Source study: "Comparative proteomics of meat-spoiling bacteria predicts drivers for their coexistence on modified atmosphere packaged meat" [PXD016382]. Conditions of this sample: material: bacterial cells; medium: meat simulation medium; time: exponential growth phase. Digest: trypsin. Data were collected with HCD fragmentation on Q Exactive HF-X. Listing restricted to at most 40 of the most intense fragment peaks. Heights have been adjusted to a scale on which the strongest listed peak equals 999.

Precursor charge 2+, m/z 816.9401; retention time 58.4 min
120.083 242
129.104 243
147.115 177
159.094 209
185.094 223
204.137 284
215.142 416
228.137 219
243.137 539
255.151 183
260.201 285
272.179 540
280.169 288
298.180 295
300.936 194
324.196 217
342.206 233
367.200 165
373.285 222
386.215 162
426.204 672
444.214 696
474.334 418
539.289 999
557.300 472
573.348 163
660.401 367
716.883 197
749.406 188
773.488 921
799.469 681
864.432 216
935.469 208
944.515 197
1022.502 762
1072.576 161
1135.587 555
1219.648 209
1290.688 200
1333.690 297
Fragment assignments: 749.41 (y6), 864.43 (y7 +D), 935.47 (y8 +A), 1022.50 (y9 +S), 1135.59 (y10 +L), 716.88 (y13^2 +PSI), 298.18 (b3 +ISP), 280.17 (b3-H2O), 367.20 (b4-H2O), 120.08 (F immonium)
Best candidate: ISPSILSADFANLER - 0.90
Modified residues: none
Monoisotopic mass: 1631.8519 Da
Precursor error: +8.4 ppm
Bond coverage: 7 of 14
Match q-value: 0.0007
Source protein: Ribulose-phosphate 3-epimerase (rpe, A0A2R8A0M6)
Residues the ladder does not order: I1-S2, S4-I5, F10-R15